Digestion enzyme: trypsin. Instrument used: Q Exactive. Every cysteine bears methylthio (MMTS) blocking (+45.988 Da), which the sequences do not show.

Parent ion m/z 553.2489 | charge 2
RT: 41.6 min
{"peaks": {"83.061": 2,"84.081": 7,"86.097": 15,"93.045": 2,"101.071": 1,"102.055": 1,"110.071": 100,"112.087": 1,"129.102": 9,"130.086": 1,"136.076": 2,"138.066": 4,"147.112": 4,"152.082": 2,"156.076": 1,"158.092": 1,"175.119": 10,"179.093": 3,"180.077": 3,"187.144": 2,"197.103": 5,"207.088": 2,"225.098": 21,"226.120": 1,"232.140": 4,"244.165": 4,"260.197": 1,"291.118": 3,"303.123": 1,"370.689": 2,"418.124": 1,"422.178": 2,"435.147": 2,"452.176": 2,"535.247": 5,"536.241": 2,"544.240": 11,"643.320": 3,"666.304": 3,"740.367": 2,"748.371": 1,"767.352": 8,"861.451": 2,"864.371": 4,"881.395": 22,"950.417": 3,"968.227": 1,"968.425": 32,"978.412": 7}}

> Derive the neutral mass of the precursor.
The m/z less the proton mass (1.00728), all multiplied by 2, is 1104.483 Da.

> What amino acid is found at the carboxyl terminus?
It is arginine (R).

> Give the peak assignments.
ion	m/z
y1 +R	175.119
y3 +CQ	452.176
y5 +LT	666.304
y6 +T	767.352
y7 +N	881.395
y8 +S	968.425
b2 +HS	225.098
y1-NH3	158.092
y3-NH3	435.147
y7-NH3	864.371
y8-H2O	950.417
b2-H2O	207.088
b4-H2O	422.178
b5-NH3	536.241
a2	197.103
parent-H2O²⁺	544.240
L/I immonium	86.097
Q immonium	101.071
H immonium	110.071
R-NH3 immonium	112.087

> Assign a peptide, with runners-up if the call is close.
HSNTLTCQR, 0.99

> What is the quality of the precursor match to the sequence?
The theoretical m/z is 553.2475, which gives an error of +2.5 ppm.

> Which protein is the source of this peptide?
Transcriptional regulator MET31 (MET31, Q03081), residues 141 to 149.